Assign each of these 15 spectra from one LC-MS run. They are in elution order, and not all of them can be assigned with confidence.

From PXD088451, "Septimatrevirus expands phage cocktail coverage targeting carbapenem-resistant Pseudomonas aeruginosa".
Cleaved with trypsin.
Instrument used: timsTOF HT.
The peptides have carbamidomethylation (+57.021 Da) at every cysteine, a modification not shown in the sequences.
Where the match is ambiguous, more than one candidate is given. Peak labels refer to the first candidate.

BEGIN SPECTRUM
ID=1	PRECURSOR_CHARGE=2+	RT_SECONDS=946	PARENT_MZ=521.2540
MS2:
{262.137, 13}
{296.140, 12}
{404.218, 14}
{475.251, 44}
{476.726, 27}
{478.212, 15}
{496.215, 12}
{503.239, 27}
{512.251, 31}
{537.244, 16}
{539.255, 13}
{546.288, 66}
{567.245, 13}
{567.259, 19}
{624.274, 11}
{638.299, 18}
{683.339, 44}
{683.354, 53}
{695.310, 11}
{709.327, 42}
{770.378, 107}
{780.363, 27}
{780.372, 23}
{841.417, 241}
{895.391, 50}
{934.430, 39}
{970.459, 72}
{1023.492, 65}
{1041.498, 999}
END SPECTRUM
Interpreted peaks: 262.137 [y2+]; 404.218 [y4+]; 475.251 [y5+]; 546.288 [y6+]; 683.354 [y7+]; 770.378 [y8+]; 841.417 [y9+]; 970.459 [y10+]; 496.215 [b5+]; 709.327 [b8+]; 780.363 [b9+]; 895.391 [b10+]; 476.726 [y10-H2O++]; 512.251 [parent-H2O++]; 1041.498 [parent+]
Suggested sequence: AEASHAAAADK
Match probability: 0.99
Close rivals: n/a
Mods: none | Explained intensity: 85%

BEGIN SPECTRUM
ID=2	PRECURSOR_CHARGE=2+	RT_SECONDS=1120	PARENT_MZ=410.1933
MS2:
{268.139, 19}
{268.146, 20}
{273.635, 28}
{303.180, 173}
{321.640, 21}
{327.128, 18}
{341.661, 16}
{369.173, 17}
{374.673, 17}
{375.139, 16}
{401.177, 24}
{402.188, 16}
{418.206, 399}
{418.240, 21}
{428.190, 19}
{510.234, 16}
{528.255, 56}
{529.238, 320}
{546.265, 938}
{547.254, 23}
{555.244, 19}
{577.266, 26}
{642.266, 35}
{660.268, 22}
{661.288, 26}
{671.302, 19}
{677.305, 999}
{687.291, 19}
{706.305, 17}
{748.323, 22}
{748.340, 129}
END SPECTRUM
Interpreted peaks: 303.180 [y3+]; 418.206 [y4+]; 546.265 [y5+]; 273.635 [y5++]; 677.305 [y6+]; 748.340 [y7+]; 374.673 [y7++]; 402.188 [b4+]; 401.177 [y4-NH3+]; 528.255 [y5-H2O+]; 529.238 [y5-NH3+]; 660.268 [y6-NH3+]
Suggested sequence: AAMQDGAR
Match probability: 0.99
Close rivals: n/a
Mods: none | Explained intensity: 89%

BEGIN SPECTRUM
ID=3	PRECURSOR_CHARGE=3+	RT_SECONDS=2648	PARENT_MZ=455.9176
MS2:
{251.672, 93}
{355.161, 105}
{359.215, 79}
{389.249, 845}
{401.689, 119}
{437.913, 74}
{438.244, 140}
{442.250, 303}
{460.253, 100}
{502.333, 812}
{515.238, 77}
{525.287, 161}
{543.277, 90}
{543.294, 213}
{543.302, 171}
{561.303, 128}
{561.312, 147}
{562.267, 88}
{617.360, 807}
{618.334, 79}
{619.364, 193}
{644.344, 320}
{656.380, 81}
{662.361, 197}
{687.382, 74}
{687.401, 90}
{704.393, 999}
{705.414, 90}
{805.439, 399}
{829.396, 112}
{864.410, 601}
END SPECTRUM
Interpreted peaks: 389.249 [y3+]; 502.333 [y4+]; 251.672 [y4++]; 617.360 [y5+]; 704.393 [y6+]; 805.439 [y7+]; 460.253 [b4+]; 561.303 [b5+]; 864.410 [b8+]; 442.250 [b4-H2O+]; 543.294 [b5-H2O+]; 644.344 [b6-H2O+]
Suggested sequence: KVMTTTSDLITR
Match probability: 0.99
Close rivals: n/a
Mods: none | Explained intensity: 72%

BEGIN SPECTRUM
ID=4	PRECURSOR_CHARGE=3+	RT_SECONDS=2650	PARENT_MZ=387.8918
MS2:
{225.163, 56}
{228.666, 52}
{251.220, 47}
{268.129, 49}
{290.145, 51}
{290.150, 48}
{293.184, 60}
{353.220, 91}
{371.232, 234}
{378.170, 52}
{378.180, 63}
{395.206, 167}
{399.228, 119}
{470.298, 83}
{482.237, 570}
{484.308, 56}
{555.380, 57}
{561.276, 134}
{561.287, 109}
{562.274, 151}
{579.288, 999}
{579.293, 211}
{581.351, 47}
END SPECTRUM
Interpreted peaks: 395.206 [y3+]; 482.237 [y4+]; 579.288 [y5+]; 290.150 [y5++]; 371.232 [b3+]; 484.308 [b4+]; 378.180 [y3-NH3+]; 561.276 [y5-H2O+]; 225.163 [b2-NH3+]; 353.220 [b3-H2O+]; 470.298 [internal KEIV]
Suggested sequence: LKEIVPSYGR
Match probability: 0.99
Close rivals: n/a
Mods: none | Explained intensity: 71%

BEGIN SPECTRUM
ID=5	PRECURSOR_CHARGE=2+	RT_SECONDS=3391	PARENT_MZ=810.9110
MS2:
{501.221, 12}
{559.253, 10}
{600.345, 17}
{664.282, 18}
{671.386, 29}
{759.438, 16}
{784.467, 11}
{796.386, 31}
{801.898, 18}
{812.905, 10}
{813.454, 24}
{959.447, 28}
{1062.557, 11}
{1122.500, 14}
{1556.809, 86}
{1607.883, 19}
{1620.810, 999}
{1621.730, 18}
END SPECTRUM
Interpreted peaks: 759.438 [y7+]; 1062.557 [y10+]; 559.253 [b4+]; 801.898 [parent-H2O++]; 1620.810 [parent+]
Suggested sequence: KDWEGM[Oxidation]VLLSSSPR
Match probability: 0.60
Close rivals: n/a

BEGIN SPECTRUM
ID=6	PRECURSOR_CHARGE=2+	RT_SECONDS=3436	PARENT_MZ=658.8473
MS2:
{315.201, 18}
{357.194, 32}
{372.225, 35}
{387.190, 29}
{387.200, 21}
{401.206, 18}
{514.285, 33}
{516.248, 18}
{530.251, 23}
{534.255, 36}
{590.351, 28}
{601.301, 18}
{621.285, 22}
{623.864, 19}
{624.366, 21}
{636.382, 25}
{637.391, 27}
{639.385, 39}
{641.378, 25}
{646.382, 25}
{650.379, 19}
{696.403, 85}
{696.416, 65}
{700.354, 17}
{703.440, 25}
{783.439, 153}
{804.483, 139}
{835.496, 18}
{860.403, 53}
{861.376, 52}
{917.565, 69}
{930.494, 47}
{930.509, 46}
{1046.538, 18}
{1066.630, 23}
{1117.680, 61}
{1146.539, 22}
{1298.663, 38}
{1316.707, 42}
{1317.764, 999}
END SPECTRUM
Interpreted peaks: 315.201 [y3+]; 372.225 [y4+]; 639.385 [y7+]; 696.403 [y8+]; 783.439 [y9+]; 930.509 [y10+]; 387.190 [b4+]; 534.255 [b5+]; 621.285 [b6+]; 516.248 [b5-H2O+]
Suggested sequence: GTLDFSGPAVGAPK
Match probability: 0.90
Close rivals: n/a
Mods: none | Explained intensity: 19%

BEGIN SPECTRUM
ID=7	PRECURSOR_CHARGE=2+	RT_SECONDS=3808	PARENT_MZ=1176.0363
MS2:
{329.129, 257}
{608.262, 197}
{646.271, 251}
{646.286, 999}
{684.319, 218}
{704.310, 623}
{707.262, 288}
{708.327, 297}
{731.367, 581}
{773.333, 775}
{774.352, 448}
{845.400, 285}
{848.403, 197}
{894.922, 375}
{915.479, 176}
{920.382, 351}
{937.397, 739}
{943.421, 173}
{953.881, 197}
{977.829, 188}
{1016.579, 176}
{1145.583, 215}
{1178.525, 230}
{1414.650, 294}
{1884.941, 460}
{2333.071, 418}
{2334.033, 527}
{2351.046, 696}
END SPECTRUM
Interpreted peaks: 731.367 [y7+]; 845.400 [y8+]; 1414.650 [y14+]; 646.286 [b6+]; 774.352 [b8+]; 937.397 [b9+]; 943.421 [y9-NH3+]; 920.382 [b9-NH3+]; 2351.046 [parent+]
Suggested sequence: [Gln->pyro-Glu]-QVSSNFGAYPASQADNPDSISGR
Match probability: 0.60
Close rivals: n/a

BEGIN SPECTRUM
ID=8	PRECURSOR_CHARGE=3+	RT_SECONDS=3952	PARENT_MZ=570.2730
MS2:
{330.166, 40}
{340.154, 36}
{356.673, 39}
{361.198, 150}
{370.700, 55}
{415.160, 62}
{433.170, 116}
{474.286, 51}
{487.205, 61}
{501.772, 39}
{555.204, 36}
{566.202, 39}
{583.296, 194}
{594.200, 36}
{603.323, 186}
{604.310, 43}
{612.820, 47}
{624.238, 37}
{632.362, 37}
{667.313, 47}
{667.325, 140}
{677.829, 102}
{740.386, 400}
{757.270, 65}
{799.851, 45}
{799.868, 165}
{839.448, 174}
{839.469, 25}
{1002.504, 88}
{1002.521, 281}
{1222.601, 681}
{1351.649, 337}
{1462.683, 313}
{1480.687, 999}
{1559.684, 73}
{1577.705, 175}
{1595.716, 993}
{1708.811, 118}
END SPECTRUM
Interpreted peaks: 361.198 [y2+]; 474.286 [y3+]; 603.323 [y4+]; 740.386 [y5+]; 370.700 [y5++]; 839.448 [y6+]; 1002.521 [y7+]; 583.296 [y8++]; 1222.601 [y9+]; 1351.649 [y10+]; 1480.687 [y11+]; 1595.716 [y12+]; 487.205 [b4+]; 667.325 [y10-H2O++]; 1462.683 [y11-H2O+]; 1577.705 [y12-H2O+]; 340.154 [b3-H2O+]; 330.166 [a3+]; 1708.811 [parent+]
Suggested sequence: LDEEGYYVHEIWR
Match probability: 0.99
Close rivals: n/a
Mods: none | Explained intensity: 83%

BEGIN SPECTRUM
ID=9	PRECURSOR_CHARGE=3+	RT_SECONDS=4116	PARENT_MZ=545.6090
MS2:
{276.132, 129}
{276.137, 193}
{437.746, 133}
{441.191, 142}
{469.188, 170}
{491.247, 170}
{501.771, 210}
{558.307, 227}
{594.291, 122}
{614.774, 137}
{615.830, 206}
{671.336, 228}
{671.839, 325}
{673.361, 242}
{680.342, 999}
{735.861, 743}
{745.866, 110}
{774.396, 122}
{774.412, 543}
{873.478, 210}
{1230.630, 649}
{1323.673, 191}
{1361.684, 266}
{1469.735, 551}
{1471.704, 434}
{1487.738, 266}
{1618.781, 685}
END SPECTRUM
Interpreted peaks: 673.361 [y5+]; 774.412 [y6+]; 873.478 [y7+]; 501.771 [y8++]; 558.307 [y9++]; 1230.630 [y10+]; 615.830 [y10++]; 680.342 [y11++]; 1487.738 [y12+]; 276.132 [b2+]; 614.774 [b10++]; 671.336 [y11-H2O++]; 671.839 [y11-NH3++]; 1469.735 [y12-H2O+]; 735.861 [b12-H2O++]
Suggested sequence: FQEDLEVTHELFK
Match probability: 0.99
Close rivals: n/a
Mods: none | Explained intensity: 67%

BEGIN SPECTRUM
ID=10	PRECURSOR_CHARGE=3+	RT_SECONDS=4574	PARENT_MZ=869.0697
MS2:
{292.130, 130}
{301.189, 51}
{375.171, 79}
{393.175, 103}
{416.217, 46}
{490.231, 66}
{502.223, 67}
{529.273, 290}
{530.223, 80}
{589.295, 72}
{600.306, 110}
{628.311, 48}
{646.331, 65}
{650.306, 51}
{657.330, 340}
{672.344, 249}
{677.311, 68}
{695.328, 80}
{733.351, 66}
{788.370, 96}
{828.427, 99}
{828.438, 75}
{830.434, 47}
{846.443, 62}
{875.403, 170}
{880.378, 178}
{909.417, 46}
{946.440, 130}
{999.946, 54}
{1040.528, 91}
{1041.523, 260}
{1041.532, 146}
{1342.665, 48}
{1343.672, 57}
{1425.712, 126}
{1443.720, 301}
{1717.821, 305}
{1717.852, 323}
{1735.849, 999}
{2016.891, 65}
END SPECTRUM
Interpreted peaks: 529.273 [y5+]; 600.306 [y6+]; 657.330 [y7+]; 788.370 [y8+]; 875.403 [y9+]; 946.440 [y10+]; 880.378 [y17++]; 2016.891 [y20+]; 490.231 [b5+]; 589.295 [b6+]; 646.331 [b7+]; 733.351 [b8+]; 846.443 [b9+]; 1041.523 [y11-H2O+]; 650.306 [y13-H2O++]; 999.946 [y20-H2O++]; 628.311 [b7-H2O+]; 828.427 [b9-H2O+]; 1040.528 [b11-H2O+]
Suggested sequence: SLSMAVGSLPDDDEEIASMGAPGAER
Match probability: 0.90
Close rivals: n/a
Mods: none | Explained intensity: 40%

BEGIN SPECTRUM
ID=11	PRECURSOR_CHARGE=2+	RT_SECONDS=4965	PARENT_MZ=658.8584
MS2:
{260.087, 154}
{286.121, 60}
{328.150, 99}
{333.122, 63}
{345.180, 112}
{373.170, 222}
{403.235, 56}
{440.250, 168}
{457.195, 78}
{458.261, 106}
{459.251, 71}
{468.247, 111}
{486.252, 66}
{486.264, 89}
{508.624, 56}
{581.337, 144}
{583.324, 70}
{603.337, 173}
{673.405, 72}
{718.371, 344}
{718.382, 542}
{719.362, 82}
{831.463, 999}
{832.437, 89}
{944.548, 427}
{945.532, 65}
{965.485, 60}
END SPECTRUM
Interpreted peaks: 403.235 [y3+]; 603.337 [y5+]; 718.371 [y6+]; 831.463 [y7+]; 944.548 [y8+]; 260.087 [b3+]; 373.170 [b4+]; 486.252 [b5+]; 468.247 [b5-H2O+]; 581.337 [b6-H2O+]; 458.261 [a5+]
Suggested sequence: SGDLLLDSLDIR
Match probability: 0.99
Close rivals: n/a
Mods: none | Explained intensity: 61%

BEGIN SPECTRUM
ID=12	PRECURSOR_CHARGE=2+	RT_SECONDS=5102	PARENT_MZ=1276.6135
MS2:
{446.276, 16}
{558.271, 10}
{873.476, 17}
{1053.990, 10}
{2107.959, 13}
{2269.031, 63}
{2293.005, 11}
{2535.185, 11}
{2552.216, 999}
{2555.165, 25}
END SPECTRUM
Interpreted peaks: 446.276 [y3+]; 873.476 [y7+]; 2269.031 [y20+]; 558.271 [b6+]; 2293.005 [b21+]; 2552.216 [parent+]
Suggested sequence: GILCGGPTDAVDM[Oxidation]NVYANEIWLK
Match probability: 0.60
Close rivals: n/a

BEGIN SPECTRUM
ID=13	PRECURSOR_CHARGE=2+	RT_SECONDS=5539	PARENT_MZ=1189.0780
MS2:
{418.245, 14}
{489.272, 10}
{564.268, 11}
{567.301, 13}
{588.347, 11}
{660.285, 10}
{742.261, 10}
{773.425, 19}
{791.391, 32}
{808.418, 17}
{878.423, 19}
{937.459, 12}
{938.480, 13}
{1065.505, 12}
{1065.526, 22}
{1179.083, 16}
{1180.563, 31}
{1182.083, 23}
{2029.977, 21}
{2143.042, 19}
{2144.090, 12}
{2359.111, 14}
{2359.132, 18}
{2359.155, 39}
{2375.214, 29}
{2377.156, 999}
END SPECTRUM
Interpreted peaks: 808.418 [y6+]; 937.459 [y7+]; 1065.526 [y9+]; 2029.977 [y18+]; 2143.042 [y19+]; 564.268 [b5+]; 791.391 [b7+]; 878.423 [b8+]; 1180.563 [parent-NH3++]; 2377.156 [parent+]
Suggested sequence: YAITDNLSASLYGAELEDIYR
Match probability: 0.90
Close rivals: n/a
Mods: none | Explained intensity: 82%

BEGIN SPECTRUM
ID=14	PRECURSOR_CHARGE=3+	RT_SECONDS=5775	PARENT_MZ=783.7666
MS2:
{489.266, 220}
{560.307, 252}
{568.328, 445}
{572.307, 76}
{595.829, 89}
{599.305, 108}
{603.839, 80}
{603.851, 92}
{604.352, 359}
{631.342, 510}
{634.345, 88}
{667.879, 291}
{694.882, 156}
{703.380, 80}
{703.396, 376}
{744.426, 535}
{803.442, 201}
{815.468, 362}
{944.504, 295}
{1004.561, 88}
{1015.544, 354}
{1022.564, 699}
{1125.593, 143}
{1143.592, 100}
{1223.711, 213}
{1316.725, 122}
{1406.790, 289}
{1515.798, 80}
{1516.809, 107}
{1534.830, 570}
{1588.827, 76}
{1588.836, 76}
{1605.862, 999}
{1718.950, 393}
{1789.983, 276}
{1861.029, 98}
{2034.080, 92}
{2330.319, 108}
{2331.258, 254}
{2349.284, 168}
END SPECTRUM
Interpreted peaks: 489.266 [y5+]; 560.307 [y6+]; 631.342 [y7+]; 744.426 [y8+]; 815.468 [y9+]; 944.504 [y10+]; 1015.544 [y11+]; 1143.592 [y12+]; 572.307 [y12++]; 703.380 [y21+++]; 1022.564 [b9+]; 568.328 [b10++]; 603.851 [b11++]; 667.879 [b12++]; 703.396 [b13++]; 1534.830 [b14+]; 1605.862 [b15+]; 803.442 [b15++]; 1718.950 [b16+]; 1789.983 [b17+]; 1861.029 [b18+]; 1125.593 [y12-H2O+]; 599.305 [y13-NH3++]; 1004.561 [b9-H2O+]; 1316.725 [b12-H2O+]; 694.882 [b13-NH3++]; 1516.809 [b14-H2O+]; 1588.836 [b15-NH3+]; 2349.284 [parent+]
Suggested sequence: QIVRPLDEALAQAEAIAAGDLGK
Match probability: 0.90
Close rivals: n/a
Mods: none | Explained intensity: 83%

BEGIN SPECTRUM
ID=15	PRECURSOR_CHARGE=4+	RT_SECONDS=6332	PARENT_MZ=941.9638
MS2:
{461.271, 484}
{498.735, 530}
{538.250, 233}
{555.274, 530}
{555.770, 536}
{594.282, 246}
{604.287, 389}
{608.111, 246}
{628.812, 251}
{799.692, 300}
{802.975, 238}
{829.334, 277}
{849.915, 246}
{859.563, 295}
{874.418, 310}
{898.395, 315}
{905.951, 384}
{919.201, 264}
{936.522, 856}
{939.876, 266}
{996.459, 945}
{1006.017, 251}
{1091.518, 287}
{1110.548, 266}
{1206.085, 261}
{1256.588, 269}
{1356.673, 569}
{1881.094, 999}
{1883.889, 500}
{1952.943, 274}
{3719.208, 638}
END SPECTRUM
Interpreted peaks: 461.271 [y4+]; 936.522 [y8+]; 905.951 [y18++]; 1952.943 [y20+]; 996.459 [b9+]; 1883.889 [b17+]; 1091.518 [b10-H2O+]
Suggested sequence: NQEPEDALVLFVEDVNAAVDGSTDGGSVFSQLVQSK
Match probability: 0.60
Close rivals: n/a